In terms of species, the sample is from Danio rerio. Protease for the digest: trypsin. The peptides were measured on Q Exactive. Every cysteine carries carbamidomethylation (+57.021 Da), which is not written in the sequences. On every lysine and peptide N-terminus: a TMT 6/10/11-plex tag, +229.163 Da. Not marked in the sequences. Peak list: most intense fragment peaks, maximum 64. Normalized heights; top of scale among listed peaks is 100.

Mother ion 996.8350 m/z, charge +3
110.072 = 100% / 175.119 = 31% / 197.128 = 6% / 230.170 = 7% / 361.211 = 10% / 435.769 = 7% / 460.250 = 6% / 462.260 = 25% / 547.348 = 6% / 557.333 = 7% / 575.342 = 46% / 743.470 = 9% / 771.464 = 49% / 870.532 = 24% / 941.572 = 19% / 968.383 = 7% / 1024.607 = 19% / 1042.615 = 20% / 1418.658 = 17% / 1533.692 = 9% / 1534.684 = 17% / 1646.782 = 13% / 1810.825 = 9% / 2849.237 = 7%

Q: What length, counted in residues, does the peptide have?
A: Residues: 24.

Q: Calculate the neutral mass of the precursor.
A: 2987.483 Da = 3 × (m/z − 1.00728).

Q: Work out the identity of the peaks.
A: 110.072: imm H | 175.119: y1 | 197.128: PV internal | 230.170: intact tag | 361.211: b1 | 460.250: y4 | 462.260: b2 | 547.348: a3 | 557.333: b3-18 | 575.342: b3 | 743.470: a5 | 771.464: b5 | 870.532: b6 | 941.572: b7 | 1024.607: b8-18 | 1042.615: b8 | 1418.658: y12 | 1533.692: y13 | 1646.782: y14

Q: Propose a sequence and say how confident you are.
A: MTLPVVATHYLDNTNQWESVGIDR
How sure: very strong, 99%

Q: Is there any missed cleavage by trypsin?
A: Missed cleavages: none.